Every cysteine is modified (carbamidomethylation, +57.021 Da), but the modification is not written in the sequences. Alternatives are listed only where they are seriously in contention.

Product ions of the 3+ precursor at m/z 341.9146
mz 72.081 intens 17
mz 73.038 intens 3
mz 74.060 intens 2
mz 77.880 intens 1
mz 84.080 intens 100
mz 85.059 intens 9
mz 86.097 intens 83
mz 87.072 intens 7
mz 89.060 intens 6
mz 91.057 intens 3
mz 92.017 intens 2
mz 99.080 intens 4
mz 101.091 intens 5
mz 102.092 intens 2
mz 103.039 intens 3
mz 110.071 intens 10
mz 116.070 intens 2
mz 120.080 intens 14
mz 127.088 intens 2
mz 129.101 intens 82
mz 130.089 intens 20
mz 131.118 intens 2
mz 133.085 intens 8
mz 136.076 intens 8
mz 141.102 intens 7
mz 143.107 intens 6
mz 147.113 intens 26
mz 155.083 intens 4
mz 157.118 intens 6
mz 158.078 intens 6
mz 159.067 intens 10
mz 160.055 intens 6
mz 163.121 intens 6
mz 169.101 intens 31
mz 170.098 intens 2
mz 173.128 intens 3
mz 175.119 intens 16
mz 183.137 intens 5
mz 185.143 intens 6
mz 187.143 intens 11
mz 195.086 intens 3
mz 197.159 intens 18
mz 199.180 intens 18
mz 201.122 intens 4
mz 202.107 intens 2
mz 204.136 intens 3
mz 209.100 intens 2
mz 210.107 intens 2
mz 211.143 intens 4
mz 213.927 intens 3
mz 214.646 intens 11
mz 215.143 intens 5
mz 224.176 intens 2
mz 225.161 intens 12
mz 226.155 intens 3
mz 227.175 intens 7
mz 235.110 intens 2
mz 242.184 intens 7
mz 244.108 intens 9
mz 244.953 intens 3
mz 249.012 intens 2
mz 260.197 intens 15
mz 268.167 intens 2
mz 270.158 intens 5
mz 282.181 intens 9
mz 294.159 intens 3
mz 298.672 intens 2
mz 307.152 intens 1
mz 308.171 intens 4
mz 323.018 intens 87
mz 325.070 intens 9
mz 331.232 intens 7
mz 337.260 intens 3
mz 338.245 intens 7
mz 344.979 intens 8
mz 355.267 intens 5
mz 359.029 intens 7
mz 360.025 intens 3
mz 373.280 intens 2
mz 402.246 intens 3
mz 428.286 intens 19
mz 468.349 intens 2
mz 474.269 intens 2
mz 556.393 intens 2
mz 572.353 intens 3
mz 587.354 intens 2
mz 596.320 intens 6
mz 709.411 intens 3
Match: KLILKPAIK
ID confidence: near certain, 99%
Molecular formula: C50H94N12O10; Calculated monoisotopic mass: 1022.7216 Da; Explained intensity: 46%; Bonds covered: 7 of 8; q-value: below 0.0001; From protein: Microtubule-associated protein 2 (Map2, P20357); Location: 1489-1497; Neutral mass: 1022.722 Da; Stretches of unproven order: K1-L2
Assignments: 74.06 = y1++, 84.08 = imm. K-NH3, 86.10 = imm. L/I, 129.10 = y1-H2O, 130.09 = y1-NH3, 147.11 = y1, 214.65 = y4++, 224.18 = b2-H2O, 225.16 = b2-NH3, 242.18 = b2, 260.20 = y2, 282.18 = internal-PAI, 331.23 = y3, 337.26 = b3-H2O, 338.25 = b3-NH3, 355.27 = b3, 428.29 = y4, 468.35 = b4, 556.39 = y5

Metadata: Material from Mus musculus was analysed. Recorded for this sample: strain: C57BL/6J; material: retina; extract: global proteome (no glycan enrichment). Enzyme: trypsin. MS instrument: LTQ Orbitrap Velos.